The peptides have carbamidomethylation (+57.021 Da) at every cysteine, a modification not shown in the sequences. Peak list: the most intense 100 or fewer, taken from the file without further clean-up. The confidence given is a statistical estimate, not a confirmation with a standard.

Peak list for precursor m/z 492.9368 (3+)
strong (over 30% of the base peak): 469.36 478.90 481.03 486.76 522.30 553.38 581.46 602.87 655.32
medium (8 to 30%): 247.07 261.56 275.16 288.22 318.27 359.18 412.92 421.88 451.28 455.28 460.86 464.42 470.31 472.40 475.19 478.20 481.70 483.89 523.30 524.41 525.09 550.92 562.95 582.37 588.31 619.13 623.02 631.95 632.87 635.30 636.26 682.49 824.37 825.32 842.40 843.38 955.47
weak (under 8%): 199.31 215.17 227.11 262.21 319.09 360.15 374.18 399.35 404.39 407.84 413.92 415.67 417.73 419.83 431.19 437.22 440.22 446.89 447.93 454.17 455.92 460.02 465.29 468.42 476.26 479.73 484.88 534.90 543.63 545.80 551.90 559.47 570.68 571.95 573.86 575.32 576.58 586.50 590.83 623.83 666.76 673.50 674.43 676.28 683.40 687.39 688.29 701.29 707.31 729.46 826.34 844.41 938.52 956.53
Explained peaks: y2 +LR = 288.22; y3 +A = 359.18; y4 +Y = 522.30; y5 +I = 635.30; y5 2+ = 318.27; y11 2+ = 631.95; y12 2+ +T = 682.49; b2 +IT = 215.17; b8 = 842.40; b9 +I = 955.47; b9 2+ = 478.20; b8-H2O = 824.37; b8-H2O 2+ = 412.92; b9-H2O 2+ = 469.36; b10-H2O 2+ = 550.92; b8 2+ or y11 3+ = 421.88; prec-H2O 3+ = 486.76; y3 13C = 360.15; y4 13C = 523.30; y5 13C = 636.26; b8-H2O 13C = 825.32; b8 13C = 843.38; b9 13C = 956.53
Assignment: ITFHANGTIYALR [very strong]
Bonds covered: 6 of 12
Protein match: Uncharacterized protein (CHLRE_16g657550v5, A0A2K3CTA4)
Protein positions: 104-116
Measured neutral mass: 1475.789 Da
Stretches of unproven order: F3-T8, L12-R13

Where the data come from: Taxon: Chlamydomonas reinhardtii. Conditions of this sample: run type: fraction series; material: whole cells; fraction: 50. Peptides were generated by digestion with trypsin. Fragment ions were generated by CID. MS2 resolution: low (0.5 m/z tolerance).